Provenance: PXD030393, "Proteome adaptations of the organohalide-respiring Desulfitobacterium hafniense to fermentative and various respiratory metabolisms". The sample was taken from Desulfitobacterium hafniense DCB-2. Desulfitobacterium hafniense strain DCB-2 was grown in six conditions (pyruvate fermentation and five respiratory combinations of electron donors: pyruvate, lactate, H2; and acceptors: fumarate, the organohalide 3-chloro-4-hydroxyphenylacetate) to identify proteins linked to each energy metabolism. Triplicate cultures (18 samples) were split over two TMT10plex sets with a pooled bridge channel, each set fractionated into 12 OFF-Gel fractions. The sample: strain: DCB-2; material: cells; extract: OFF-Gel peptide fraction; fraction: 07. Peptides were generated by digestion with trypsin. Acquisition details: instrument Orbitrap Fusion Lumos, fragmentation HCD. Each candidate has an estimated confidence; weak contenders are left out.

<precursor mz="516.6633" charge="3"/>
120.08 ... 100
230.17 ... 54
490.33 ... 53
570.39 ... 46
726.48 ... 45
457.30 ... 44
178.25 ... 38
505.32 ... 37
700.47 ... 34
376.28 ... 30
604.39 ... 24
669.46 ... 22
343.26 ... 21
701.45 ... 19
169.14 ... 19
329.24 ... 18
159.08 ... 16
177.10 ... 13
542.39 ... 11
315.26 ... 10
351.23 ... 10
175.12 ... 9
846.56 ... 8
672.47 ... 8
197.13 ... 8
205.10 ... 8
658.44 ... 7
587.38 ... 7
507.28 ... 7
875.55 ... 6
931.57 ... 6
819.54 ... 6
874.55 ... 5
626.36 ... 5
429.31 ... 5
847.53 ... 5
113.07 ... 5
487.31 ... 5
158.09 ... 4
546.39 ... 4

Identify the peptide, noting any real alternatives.
[TMT6plex]-LFPLFPVEK[TMT6plex]
Certainty: almost certain, 99%

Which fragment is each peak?
* 120.08 = F immonium
* 169.14 = PV-CO internal
* 197.13 = PV internal
* 230.17 = whole tag
* 315.26 = a1
* 343.26 = b1
* 351.23 = y4++
* 376.28 = y1
* 487.31 = y2-H2O
* 490.33 = b2
* 505.32 = y2
* 587.38 = b3
* 604.39 = y3
* 672.47 = a4
* 700.47 = b4
* 701.45 = y4
* 819.54 = a5
* 847.53 = b5

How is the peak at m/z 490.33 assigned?
The peak at m/z 490.33 is assigned to b2, which represents the first 2 residues (LF), charge 1+.